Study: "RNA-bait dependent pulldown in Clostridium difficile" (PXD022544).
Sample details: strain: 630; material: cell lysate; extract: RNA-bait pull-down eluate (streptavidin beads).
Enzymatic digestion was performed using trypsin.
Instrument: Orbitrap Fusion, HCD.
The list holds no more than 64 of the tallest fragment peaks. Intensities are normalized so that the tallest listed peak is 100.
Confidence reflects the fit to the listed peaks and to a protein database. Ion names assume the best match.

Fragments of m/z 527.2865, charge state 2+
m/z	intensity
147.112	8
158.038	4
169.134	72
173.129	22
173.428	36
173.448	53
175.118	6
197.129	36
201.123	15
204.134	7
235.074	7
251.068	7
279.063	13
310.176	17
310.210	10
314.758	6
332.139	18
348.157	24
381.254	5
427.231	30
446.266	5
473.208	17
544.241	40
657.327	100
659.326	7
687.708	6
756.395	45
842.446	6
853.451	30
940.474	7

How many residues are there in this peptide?
Length: 9 residues.

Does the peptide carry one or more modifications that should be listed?
Yes. Modification(s): dioxidation on M7.

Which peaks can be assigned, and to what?
147.112 y1 +K | 310.176 y2 +Y | 473.208 y3 +M[Dioxidation] | 544.241 y4 +A | 657.327 y5 +L | 756.395 y6 +V | 853.451 y7 +P | 427.231 y7++ | 940.474 y8 +S | 201.123 b2 +LS | 173.129 a2 | 169.134 int. PV-CO | 197.129 int. PV | 235.074 int. AM[Dioxidation] | 310.210 int. PVL | 348.157 int. LAM[Dioxidation]

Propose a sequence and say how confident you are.
LSPVLAM[Dioxidation]YK
Reliability: 90%
Close rivals: nothing close

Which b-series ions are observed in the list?
b2.

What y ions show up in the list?
y1, y2, y3, y4, y5, y6, y7 and y8.